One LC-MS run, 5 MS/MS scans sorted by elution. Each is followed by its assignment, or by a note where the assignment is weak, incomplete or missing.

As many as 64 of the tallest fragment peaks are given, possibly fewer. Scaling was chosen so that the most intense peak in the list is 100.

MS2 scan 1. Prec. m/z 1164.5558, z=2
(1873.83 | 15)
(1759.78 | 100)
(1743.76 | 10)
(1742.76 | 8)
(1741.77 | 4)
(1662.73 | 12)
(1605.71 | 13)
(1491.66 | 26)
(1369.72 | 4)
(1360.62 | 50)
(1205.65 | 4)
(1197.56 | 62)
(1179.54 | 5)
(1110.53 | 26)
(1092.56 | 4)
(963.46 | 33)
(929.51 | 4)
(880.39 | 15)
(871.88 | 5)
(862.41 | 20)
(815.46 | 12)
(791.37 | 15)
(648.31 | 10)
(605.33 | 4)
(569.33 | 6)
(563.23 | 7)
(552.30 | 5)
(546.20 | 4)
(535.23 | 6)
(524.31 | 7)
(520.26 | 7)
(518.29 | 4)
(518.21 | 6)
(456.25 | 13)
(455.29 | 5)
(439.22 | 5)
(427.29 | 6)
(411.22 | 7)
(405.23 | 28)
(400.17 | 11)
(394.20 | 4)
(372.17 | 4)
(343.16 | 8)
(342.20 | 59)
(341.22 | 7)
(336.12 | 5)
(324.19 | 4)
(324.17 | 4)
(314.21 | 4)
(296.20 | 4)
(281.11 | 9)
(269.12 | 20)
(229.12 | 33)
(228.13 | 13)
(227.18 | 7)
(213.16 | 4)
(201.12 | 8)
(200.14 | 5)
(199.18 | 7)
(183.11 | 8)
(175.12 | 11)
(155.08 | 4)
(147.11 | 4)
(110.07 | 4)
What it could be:
- IDLLNPGNMYSFTAE(+14.02)QDMVR (probable)
Labelled peaks:
(1873.83 | 15) [y16]
(1759.78 | 100) [y15]
(1743.76 | 10) [y15-17 iso1]
(1742.76 | 8) [y15-17]
(1741.77 | 4) [y15-18]
(1662.73 | 12) [y14]
(1605.71 | 13) [y13]
(1491.66 | 26) [y12]
(1369.72 | 4) [unknown]
(1360.62 | 50) [y11]
(1205.65 | 4) [unknown]
(1197.56 | 62) [y10]
(1179.54 | 5) [y10-18]
(1110.53 | 26) [y9]
(1092.56 | 4) [unknown]
(963.46 | 33) [y8]
(929.51 | 4) [unknown]
(880.39 | 15) [y15^2]
(871.88 | 5) [y15-17^2]
(862.41 | 20) [y7]
(815.46 | 12) [unknown]
(791.37 | 15) [y6]
(648.31 | 10) [y5]
(605.33 | 4) [unknown]
(569.33 | 6) [b5]
(563.23 | 7) [internal PGNMY]
(552.30 | 5) [b5-17]
(546.20 | 4) [unknown]
(535.23 | 6) [unknown]
(524.31 | 7) [unknown]
(520.26 | 7) [y4]
(518.29 | 4) [unknown]
(518.21 | 6) [unknown]
(456.25 | 13) [internal DLLN]
(455.29 | 5) [b4]
(439.22 | 5) [unknown]
(427.29 | 6) [a4]
(411.22 | 7) [unknown]
(405.23 | 28) [y3]
(400.17 | 11) [internal PGNM]
(394.20 | 4) [unknown]
(372.17 | 4) [unknown]
(343.16 | 8) [internal AE(+14.02)Q]
(342.20 | 59) [b3]
(341.22 | 7) [internal LLN]
(336.12 | 5) [unknown]
(324.19 | 4) [b3-18]
(324.17 | 4) [unknown]
(314.21 | 4) [a3]
(296.20 | 4) [unknown]
(281.11 | 9) [unknown]
(269.12 | 20) [internal NPG]
(229.12 | 33) [b2]
(228.13 | 13) [internal LN]
(227.18 | 7) [internal LL]
(213.16 | 4) [unknown]
(201.12 | 8) [a2]
(200.14 | 5) [internal LN-28]
(199.18 | 7) [internal LL-28]
(183.11 | 8) [unknown]
(175.12 | 11) [y1]
(155.08 | 4) [internal PG]
(147.11 | 4) [unknown]
(110.07 | 4) [unknown]

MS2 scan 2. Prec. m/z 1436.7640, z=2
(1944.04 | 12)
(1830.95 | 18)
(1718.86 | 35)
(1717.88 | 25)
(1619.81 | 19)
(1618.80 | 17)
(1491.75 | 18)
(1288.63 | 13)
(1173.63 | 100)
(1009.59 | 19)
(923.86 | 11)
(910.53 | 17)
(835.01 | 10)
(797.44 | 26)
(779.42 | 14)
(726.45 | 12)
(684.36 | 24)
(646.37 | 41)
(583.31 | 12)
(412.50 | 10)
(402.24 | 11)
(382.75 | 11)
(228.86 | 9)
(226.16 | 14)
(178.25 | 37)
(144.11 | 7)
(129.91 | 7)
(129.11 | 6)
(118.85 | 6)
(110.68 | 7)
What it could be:
- IMPKDELTILVQTTDPLTSEPFNLR picked at isotope +1 (probable)
Labelled peaks:
(1944.04 | 12) [y17]
(1830.95 | 18) [y16]
(1718.86 | 35) [unknown]
(1717.88 | 25) [y15]
(1619.81 | 19) [y14 iso1]
(1618.80 | 17) [y14]
(1491.75 | 18) [unknown]
(1288.63 | 13) [y11]
(1173.63 | 100) [y10]
(1009.59 | 19) [unknown]
(923.86 | 11) [unknown]
(910.53 | 17) [unknown]
(835.01 | 10) [unknown]
(797.44 | 26) [unknown]
(779.42 | 14) [unknown]
(726.45 | 12) [unknown]
(684.36 | 24) [internal PKDELT]
(646.37 | 41) [y5]
(583.31 | 12) [unknown]
(412.50 | 10) [unknown]
(402.24 | 11) [y3]
(382.75 | 11) [unknown]
(228.86 | 9) [unknown]
(226.16 | 14) [internal PK]
(178.25 | 37) [unknown]
(144.11 | 7) [unknown]
(129.91 | 7) [unknown]
(129.11 | 6) [unknown]
(118.85 | 6) [unknown]
(110.68 | 7) [unknown]

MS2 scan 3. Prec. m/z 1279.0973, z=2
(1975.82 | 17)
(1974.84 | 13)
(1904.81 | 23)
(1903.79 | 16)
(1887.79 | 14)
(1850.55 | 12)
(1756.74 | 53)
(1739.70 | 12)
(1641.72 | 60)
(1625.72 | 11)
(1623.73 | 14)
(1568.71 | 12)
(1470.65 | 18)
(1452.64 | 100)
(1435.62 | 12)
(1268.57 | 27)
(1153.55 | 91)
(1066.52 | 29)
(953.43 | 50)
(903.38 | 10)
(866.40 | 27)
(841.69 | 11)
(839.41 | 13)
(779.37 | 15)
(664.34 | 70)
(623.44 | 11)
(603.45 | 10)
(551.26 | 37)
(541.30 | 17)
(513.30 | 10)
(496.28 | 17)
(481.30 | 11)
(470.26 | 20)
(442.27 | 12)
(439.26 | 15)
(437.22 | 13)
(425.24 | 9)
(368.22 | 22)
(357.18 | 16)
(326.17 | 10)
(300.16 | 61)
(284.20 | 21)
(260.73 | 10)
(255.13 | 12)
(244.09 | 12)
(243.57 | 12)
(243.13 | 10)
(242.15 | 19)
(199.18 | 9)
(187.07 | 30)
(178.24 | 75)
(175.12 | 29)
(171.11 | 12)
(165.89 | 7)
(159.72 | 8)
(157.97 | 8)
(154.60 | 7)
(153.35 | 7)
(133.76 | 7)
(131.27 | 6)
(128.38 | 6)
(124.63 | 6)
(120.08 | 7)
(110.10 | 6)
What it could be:
- GELIGLAFDGNW(+15.99)DSLSSDINFDR (likely)
Labelled peaks:
(1975.82 | 17) [unknown]
(1974.84 | 13) [y17]
(1904.81 | 23) [unknown]
(1903.79 | 16) [unknown]
(1887.79 | 14) [unknown]
(1850.55 | 12) [unknown]
(1756.74 | 53) [y15]
(1739.70 | 12) [unknown]
(1641.72 | 60) [y14]
(1625.72 | 11) [unknown]
(1623.73 | 14) [unknown]
(1568.71 | 12) [unknown]
(1470.65 | 18) [y12]
(1452.64 | 100) [y12-18]
(1435.62 | 12) [unknown]
(1268.57 | 27) [y11]
(1153.55 | 91) [y10]
(1066.52 | 29) [y9]
(953.43 | 50) [y8]
(903.38 | 10) [unknown]
(866.40 | 27) [y7]
(841.69 | 11) [unknown]
(839.41 | 13) [unknown]
(779.37 | 15) [y6]
(664.34 | 70) [y5]
(623.44 | 11) [unknown]
(603.45 | 10) [unknown]
(551.26 | 37) [y4]
(541.30 | 17) [unknown]
(513.30 | 10) [unknown]
(496.28 | 17) [unknown]
(481.30 | 11) [unknown]
(470.26 | 20) [b5]
(442.27 | 12) [a5]
(439.26 | 15) [unknown]
(437.22 | 13) [y3]
(425.24 | 9) [unknown]
(368.22 | 22) [unknown]
(357.18 | 16) [unknown]
(326.17 | 10) [unknown]
(300.16 | 61) [b3]
(284.20 | 21) [internal LIG]
(260.73 | 10) [unknown]
(255.13 | 12) [unknown]
(244.09 | 12) [unknown]
(243.57 | 12) [unknown]
(243.13 | 10) [internal EL]
(242.15 | 19) [internal GLA]
(199.18 | 9) [unknown]
(187.07 | 30) [b2]
(178.24 | 75) [unknown]
(175.12 | 29) [y1]
(171.11 | 12) [internal IG]
(165.89 | 7) [unknown]
(159.72 | 8) [unknown]
(157.97 | 8) [unknown]
(154.60 | 7) [unknown]
(153.35 | 7) [unknown]
(133.76 | 7) [unknown]
(131.27 | 6) [unknown]
(128.38 | 6) [unknown]
(124.63 | 6) [unknown]
(120.08 | 7) [Imm-F]
(110.10 | 6) [unknown]

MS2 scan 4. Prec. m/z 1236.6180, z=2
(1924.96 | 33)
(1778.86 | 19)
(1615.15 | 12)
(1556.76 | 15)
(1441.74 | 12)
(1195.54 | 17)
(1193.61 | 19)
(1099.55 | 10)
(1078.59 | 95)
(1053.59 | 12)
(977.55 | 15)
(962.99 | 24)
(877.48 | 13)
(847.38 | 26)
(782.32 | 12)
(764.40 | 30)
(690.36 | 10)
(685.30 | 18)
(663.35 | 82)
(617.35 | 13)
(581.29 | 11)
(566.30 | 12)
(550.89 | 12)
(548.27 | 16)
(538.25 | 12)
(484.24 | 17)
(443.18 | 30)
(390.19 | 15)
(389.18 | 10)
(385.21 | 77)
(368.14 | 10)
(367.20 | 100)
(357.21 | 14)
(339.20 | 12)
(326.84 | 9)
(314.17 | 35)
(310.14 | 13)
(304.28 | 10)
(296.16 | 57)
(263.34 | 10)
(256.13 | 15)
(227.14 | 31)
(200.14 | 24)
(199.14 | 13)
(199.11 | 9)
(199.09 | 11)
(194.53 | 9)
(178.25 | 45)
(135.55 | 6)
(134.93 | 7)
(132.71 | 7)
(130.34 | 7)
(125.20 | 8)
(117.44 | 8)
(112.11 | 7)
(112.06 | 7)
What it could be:
- (+26.02)-ISSAYPGTLDTFDPNHILDEIK (possible)
Labelled peaks:
(1924.96 | 33) [y17]
(1778.86 | 19) [unknown]
(1615.15 | 12) [unknown]
(1556.76 | 15) [y13]
(1441.74 | 12) [y12]
(1195.54 | 17) [unknown]
(1193.61 | 19) [y10]
(1099.55 | 10) [unknown]
(1078.59 | 95) [y9]
(1053.59 | 12) [unknown]
(977.55 | 15) [unknown]
(962.99 | 24) [y17^2]
(877.48 | 13) [unknown]
(847.38 | 26) [unknown]
(782.32 | 12) [unknown]
(764.40 | 30) [unknown]
(690.36 | 10) [internal PNHILD]
(685.30 | 18) [unknown]
(663.35 | 82) [unknown]
(617.35 | 13) [y5]
(581.29 | 11) [unknown]
(566.30 | 12) [unknown]
(550.89 | 12) [unknown]
(548.27 | 16) [b5]
(538.25 | 12) [unknown]
(484.24 | 17) [internal PGTLD]
(443.18 | 30) [unknown]
(390.19 | 15) [unknown]
(389.18 | 10) [internal AYPG]
(385.21 | 77) [b4]
(368.14 | 10) [unknown]
(367.20 | 100) [b4-18]
(357.21 | 14) [a4]
(339.20 | 12) [unknown]
(326.84 | 9) [unknown]
(314.17 | 35) [b3]
(310.14 | 13) [unknown]
(304.28 | 10) [unknown]
(296.16 | 57) [b3-18]
(263.34 | 10) [unknown]
(256.13 | 15) [internal PGT]
(227.14 | 31) [b2]
(200.14 | 24) [unknown]
(199.14 | 13) [a2]
(199.11 | 9) [unknown]
(199.09 | 11) [unknown]
(194.53 | 9) [unknown]
(178.25 | 45) [unknown]
(135.55 | 6) [unknown]
(134.93 | 7) [unknown]
(132.71 | 7) [unknown]
(130.34 | 7) [unknown]
(125.20 | 8) [unknown]
(117.44 | 8) [unknown]
(112.11 | 7) [a1]
(112.06 | 7) [unknown]

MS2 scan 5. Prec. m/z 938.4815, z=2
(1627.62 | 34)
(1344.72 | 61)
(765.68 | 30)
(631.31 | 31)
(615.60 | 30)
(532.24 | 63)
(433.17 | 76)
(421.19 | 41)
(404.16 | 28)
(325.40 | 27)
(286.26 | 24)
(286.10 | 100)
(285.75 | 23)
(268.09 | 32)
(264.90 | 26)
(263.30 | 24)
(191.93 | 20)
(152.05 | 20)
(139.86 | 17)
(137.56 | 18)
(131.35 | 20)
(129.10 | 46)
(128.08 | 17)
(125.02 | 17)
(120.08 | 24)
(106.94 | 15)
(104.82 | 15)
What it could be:
- (+42.01)-DQFVVIEGDLLAINC(+57.02)K (possible)
Labelled peaks:
(1627.62 | 34) [unknown]
(1344.72 | 61) [y12]
(765.68 | 30) [unknown]
(631.31 | 31) [b5]
(615.60 | 30) [unknown]
(532.24 | 63) [b4]
(433.17 | 76) [b3]
(421.19 | 41) [y3]
(404.16 | 28) [y3-17]
(325.40 | 27) [unknown]
(286.26 | 24) [unknown]
(286.10 | 100) [b2]
(285.75 | 23) [unknown]
(268.09 | 32) [b2-18]
(264.90 | 26) [unknown]
(263.30 | 24) [unknown]
(191.93 | 20) [unknown]
(152.05 | 20) [unknown]
(139.86 | 17) [unknown]
(137.56 | 18) [unknown]
(131.35 | 20) [unknown]
(129.10 | 46) [y1-18]
(128.08 | 17) [unknown]
(125.02 | 17) [unknown]
(120.08 | 24) [Imm-F]
(106.94 | 15) [unknown]
(104.82 | 15) [unknown]

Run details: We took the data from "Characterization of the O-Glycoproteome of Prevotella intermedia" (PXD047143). Sample: Prevotella intermedia ATCC 25611 = DSM 20706. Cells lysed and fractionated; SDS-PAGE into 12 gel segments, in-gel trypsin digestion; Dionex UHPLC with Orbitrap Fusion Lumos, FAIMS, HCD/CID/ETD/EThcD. Recorded for this sample: strain: ATCC 25611. Proteins were cut into peptides with trypsin. Instrument of acquisition: Orbitrap Fusion Lumos.